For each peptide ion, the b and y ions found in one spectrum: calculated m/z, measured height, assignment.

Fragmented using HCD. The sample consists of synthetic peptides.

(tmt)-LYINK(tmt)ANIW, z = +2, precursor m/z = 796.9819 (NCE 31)
205.097 2 y1
318.181 2 y2
343.254 27 b1
506.318 17 b2
545.855 15 b5^2+
581.373 16 b6^2+
619.402 12 b3
638.395 100 b7^2+
694.937 74 b8^2+
733.445 7 b4
860.519 7 y5
974.562 19 y6
1087.646 15 y7
1090.703 2 b5
1161.740 3 b6
1250.709 32 y8
1275.782 2 b7

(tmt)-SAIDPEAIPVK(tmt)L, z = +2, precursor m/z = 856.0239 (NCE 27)
317.202 4 b1
388.239 8 b2
489.360 6 y2
501.323 13 b3
616.350 100 b4
685.481 35 y4
790.477 12 b11^2+
798.565 3 y5
842.446 3 b6
869.602 3 y6
913.483 4 b7
1026.567 10 b8
1095.698 32 y8
1210.724 3 y9
1323.808 1 y10

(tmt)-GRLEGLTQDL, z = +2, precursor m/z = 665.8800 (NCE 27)
132.102 1 y1
247.129 3 y2
375.187 3 y3
428.266 2 b6^2+
443.293 1 b2
476.235 2 y4
478.790 3 b7^2+
542.819 17 b8^2+
600.333 100 b9^2+
646.341 2 y6
685.419 5 b4
855.525 2 b6
956.573 2 b7
1084.631 1 b8

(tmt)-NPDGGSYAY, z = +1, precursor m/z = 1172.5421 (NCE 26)
344.213 76 b1
441.266 7 b2
556.293 100 b3
613.314 13 b4
670.336 17 b5
757.368 36 b6
829.336 68 y8
920.431 56 b7
991.468 80 b8

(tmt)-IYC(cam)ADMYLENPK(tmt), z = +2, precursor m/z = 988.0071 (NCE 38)
343.254 45 b1
376.276 21 y1
473.328 100 y2
506.318 18 b2
587.371 18 y3
666.348 13 b3
716.414 9 y4
737.385 6 b4
829.498 7 y5
852.412 40 b5
983.453 18 b6
992.561 4 y6
1123.602 4 y7
1146.516 14 b7
1238.629 2 y8
1259.600 6 b8
1309.666 1 y9
1388.643 6 b9
1469.697 1 y10
1502.686 4 b10
1632.760 1 y11

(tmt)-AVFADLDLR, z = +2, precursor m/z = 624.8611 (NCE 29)
175.119 6 y1
288.203 100 y2
301.207 6 b1
400.276 6 b2
516.314 18 y4
547.344 4 b3
618.381 3 b4
733.408 26 b5
846.492 3 b6
849.446 4 y7
948.515 4 y8
961.519 87 b7
1074.603 3 b8